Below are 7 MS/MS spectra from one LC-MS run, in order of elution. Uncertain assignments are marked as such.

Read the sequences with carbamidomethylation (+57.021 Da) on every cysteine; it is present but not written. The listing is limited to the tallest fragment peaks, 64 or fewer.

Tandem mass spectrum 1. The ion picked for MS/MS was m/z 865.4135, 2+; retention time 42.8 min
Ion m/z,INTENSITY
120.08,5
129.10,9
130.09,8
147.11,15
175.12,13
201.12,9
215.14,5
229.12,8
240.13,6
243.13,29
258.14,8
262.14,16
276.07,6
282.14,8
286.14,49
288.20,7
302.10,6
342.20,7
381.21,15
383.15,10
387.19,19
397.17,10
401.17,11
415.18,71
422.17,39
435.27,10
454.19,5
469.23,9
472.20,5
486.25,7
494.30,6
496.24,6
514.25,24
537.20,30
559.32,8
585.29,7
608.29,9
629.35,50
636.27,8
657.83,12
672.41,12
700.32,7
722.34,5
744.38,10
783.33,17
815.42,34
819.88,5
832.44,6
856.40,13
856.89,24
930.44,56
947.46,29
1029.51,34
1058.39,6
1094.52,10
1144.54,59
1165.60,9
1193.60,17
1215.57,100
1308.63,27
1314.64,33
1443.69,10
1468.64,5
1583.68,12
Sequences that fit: {"GDIEVADVDADGHFIR as its M+1 isotope": "99%"}
Mods: none
Formula: C74H113N21O27
Explained intensity: 65%
Bonds covered: 12 of 15
Measured neutral mass: 1728.812 Da (M+1 peak)
Fragment assignments: immonium F = 120.08, y1 = 175.12, int DI-CO = 201.12, int IE-CO = 215.14, int DI = 229.12, int IE = 243.13, a3 = 258.14, b3 = 286.14, y2 = 288.20, int DAD = 302.10, int IEV = 342.20, a4 = 387.19, b4-H2O = 397.17, int ADVD = 401.17, b4 = 415.18, y3 = 435.27, b5-H2O = 496.24, b5 = 514.25, b6 = 585.29, y11++ = 608.29, y5 = 629.35, y12++ = 657.83, b7 = 700.32, y13++ = 722.34, y6 = 744.38, y7 = 815.42, parent-NH3++ = 856.40, y8 = 930.44, y9 = 1029.51, y10 = 1144.54, y11 = 1215.57, y12 = 1314.64, y13 = 1443.69

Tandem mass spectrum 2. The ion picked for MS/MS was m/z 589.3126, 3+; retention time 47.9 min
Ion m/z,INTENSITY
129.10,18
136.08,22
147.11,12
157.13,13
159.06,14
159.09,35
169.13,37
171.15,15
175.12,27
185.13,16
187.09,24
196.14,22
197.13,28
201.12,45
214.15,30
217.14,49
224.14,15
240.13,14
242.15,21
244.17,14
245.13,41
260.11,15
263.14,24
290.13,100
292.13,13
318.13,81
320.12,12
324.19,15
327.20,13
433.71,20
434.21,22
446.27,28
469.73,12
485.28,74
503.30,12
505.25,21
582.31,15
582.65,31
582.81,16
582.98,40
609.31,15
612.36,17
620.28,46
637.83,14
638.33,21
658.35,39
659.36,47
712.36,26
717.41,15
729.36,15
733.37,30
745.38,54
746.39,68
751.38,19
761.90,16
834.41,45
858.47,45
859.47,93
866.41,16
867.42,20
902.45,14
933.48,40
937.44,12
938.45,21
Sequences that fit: {"QLVMQ(+0.98)LLAHEDPNVR as its M+2 isotope": "85%", "something else": "15%"}
Mods: deamidation on Q5
Formula: C76H126N22O24S
Explained intensity: 26%
Bonds covered: 9 of 14
Measured neutral mass: 1764.916 Da (M+2 peak)
Fragment assignments: y1 = 175.12, a2 = 214.15, b2-H2O = 224.14, b2 = 242.15, b3-NH3 = 324.19, y7++ = 433.71, y7++ iso1 = 434.21, y4 = 485.28, y10++ = 582.31, parent-H2O+++ = 582.65, b10++ = 582.81, parent-NH3+++ = 582.98, y11-H2O++ = 637.83, y11-NH3++ = 638.33, y12++ = 712.36, y6 = 729.36, y13++ = 761.90, y7 = 866.41, y8 = 937.44, y8 iso1 = 938.45

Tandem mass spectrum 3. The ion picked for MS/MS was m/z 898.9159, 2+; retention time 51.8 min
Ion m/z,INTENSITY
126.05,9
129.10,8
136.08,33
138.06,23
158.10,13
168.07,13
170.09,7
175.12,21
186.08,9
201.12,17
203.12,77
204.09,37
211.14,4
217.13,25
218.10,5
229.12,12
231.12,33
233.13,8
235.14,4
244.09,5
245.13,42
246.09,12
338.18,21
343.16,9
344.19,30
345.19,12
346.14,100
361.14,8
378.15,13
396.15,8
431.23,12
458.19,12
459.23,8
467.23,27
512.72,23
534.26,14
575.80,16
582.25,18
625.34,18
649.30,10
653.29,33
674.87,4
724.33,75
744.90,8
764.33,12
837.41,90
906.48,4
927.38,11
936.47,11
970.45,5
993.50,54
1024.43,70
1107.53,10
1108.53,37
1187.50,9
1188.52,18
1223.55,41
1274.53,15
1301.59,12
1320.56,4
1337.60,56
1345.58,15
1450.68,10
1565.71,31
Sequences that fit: {"MTYVLSMSYTGNVDSK as its M+1 isotope": "60%", "something else": "40%"}
Measured neutral mass: 1795.817 Da (M+1 peak)
Fragment assignments: y1-H2O = 129.10, immonium Y = 136.08, b3-H2O = 378.15, b3 = 396.15, y9 = 970.45, y11 = 1188.52, y12 = 1301.59

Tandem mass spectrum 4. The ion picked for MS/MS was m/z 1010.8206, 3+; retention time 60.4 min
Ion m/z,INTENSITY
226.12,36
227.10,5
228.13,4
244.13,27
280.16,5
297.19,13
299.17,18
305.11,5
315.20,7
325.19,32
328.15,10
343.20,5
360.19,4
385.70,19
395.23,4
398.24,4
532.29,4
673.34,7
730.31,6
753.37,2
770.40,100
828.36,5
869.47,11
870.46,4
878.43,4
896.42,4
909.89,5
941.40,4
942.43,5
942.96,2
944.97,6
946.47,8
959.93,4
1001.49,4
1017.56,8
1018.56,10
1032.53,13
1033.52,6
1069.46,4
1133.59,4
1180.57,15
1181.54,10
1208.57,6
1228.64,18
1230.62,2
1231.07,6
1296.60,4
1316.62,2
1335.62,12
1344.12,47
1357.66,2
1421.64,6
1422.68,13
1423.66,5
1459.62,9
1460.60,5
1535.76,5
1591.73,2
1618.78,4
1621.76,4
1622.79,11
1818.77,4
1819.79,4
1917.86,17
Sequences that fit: {"GVSVPETPDTYHQFNEPVYVPPGWTGR as its M+1 isotope": "90%"}
Mods: none
Formula: C139H197N35O42
Explained intensity: 60%
Bonds covered: 10 of 26
Measured neutral mass: 3029.440 Da (M+1 peak)
Fragment assignments: b3-H2O = 226.12, int PE = 227.10, b3 = 244.13, a4 = 315.20, b4-H2O = 325.19, int PET = 328.15, b4 = 343.20, int PVY = 360.19, y7++ = 385.70, y6 = 673.34, y7-NH3 = 753.37, y7 = 770.40, b15-NH3++ = 828.36, y8 = 869.47, y9 = 1032.53, y20++ = 1180.57, y11 = 1228.64, y21++ = 1231.07, y23-NH3++ = 1335.62, y23++ = 1344.12, y14 = 1618.78

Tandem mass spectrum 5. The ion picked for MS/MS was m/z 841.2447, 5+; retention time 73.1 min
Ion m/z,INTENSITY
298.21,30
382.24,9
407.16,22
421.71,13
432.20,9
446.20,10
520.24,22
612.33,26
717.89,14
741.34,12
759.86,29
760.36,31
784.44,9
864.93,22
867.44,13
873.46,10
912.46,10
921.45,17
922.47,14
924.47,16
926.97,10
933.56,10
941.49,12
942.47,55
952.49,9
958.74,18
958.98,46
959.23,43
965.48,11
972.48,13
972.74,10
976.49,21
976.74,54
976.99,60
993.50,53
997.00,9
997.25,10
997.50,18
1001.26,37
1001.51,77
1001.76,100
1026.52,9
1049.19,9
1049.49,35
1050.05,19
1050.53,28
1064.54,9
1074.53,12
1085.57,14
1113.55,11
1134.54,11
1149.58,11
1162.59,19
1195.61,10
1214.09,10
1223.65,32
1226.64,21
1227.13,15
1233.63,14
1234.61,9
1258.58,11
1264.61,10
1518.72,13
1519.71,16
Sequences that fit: {"VVVAGAGGINHDELVKLTEQALGSLNNNYPGKVPEIAPCR as its M+2 isotope": "85%", "something else": "15%"}
Mods: only the fixed ones
Formula: C183H299N53O58S
Explained intensity: 22%
Bonds covered: 12 of 39
Measured neutral mass: 4201.187 Da (M+2 peak)
Fragment assignments: b3 = 298.21, int PGKV = 382.24, y7++ = 421.71, y3 = 432.20, y11++ = 612.33, y15++ = 864.93, y16-H2O++ = 912.46, y8-NH3 = 924.47, y8 = 941.49, y18++ = 993.50, y19++ = 1050.05, y20++ = 1085.57, y21++ = 1149.58, y22++ = 1214.09, y11 = 1223.65, y23++ = 1264.61

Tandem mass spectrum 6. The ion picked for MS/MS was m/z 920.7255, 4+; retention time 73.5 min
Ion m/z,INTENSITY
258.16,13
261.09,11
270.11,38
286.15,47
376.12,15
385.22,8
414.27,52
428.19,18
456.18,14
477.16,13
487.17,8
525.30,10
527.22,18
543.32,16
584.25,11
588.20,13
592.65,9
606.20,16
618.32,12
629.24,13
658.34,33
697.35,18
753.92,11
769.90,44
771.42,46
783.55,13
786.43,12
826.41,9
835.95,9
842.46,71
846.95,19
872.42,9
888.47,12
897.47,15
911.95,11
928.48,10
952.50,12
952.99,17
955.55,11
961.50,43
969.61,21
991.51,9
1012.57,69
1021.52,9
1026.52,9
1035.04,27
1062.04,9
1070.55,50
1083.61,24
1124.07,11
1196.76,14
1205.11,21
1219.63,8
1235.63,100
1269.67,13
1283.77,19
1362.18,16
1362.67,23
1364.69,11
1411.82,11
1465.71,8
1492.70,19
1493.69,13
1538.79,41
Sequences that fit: {"VWVSGNKPGHIAFIGETQFAPGDWAGIALDEPIGK as its M+2 isotope": "99%"}
Mods: none
Formula: C171H253N43O48
Explained intensity: 61%
Bonds covered: 17 of 34
Measured neutral mass: 3678.873 Da (M+2 peak)
Fragment assignments: a2 = 258.16, int PGD = 270.11, b2 = 286.15, b3 = 385.22, y4 = 414.27, y5-H2O = 525.30, int PGDWA = 527.22, y5 = 543.32, int PGDWAG = 584.25, y6 = 658.34, b14++ = 753.92, y15++ = 769.90, b7 = 771.42, y8 = 842.46, b16++ = 846.95, b17-H2O++ = 888.47, b17++ = 897.47, b18-H2O++ = 952.50, b18-NH3++ = 952.99, y9 = 955.55, b18++ = 961.50, y10 = 1012.57, b19-NH3++ = 1026.52, b19++ = 1035.04, b20-NH3++ = 1062.04, b20++ = 1070.55, y11 = 1083.61, b23++ = 1205.11, b26++ = 1362.18, y15 = 1538.79

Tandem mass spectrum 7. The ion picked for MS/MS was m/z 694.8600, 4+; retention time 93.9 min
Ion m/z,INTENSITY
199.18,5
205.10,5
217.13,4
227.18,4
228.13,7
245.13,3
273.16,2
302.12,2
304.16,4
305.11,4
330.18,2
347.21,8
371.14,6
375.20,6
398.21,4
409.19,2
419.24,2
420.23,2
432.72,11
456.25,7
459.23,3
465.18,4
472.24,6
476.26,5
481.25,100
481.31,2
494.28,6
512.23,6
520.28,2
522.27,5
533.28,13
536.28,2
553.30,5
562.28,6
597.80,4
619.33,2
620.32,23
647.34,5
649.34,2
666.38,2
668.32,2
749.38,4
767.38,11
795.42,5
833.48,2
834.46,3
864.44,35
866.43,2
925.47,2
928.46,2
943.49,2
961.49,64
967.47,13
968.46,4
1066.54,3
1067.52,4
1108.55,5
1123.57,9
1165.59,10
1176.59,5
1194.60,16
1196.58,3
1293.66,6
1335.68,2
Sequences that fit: {"ILDNPLEGDVGAVFGLGFPPFSGGPFR as its M+1 isotope": "99%"}
Mods: none
Formula: C131H191N31O36
Explained intensity: 80%
Bonds covered: 20 of 26
Measured neutral mass: 2775.411 Da (M+1 peak)
Fragment assignments: a2 = 199.18, int FG = 205.10, int FP-CO = 217.13, b2 = 227.18, int VGA = 228.13, int FP = 245.13, int VFG = 304.16, int GAVF = 375.20, y3 = 419.24, y8++ = 432.72, b4 = 456.25, y9-H2O++ = 472.24, y4 = 476.26, y9++ = 481.25, y5 = 533.28, b5-NH3 = 536.28, b5 = 553.30, y6 = 620.32, b6 = 666.38, y7-H2O = 749.38, y7 = 767.38, b7 = 795.42, y8 = 864.44, y9-H2O = 943.49, y9 = 961.49, b9 = 967.47, b10 = 1066.54, y10 = 1108.55, b11 = 1123.57, y11 = 1165.59, b12-H2O = 1176.59, b12 = 1194.60, b13 = 1293.66, y13 = 1335.68

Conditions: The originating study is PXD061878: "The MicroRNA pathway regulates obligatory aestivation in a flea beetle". Biological source: Psylliodes chrysocephalus. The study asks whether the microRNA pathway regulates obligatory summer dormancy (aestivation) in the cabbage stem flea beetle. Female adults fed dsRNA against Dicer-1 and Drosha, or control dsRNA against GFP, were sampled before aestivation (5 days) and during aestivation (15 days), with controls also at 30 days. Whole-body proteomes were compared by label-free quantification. Sample details: material: whole body, adult females (pool of 4). Proteins were digested with trypsin. Spectra from Q Exactive, fragmentation method HCD.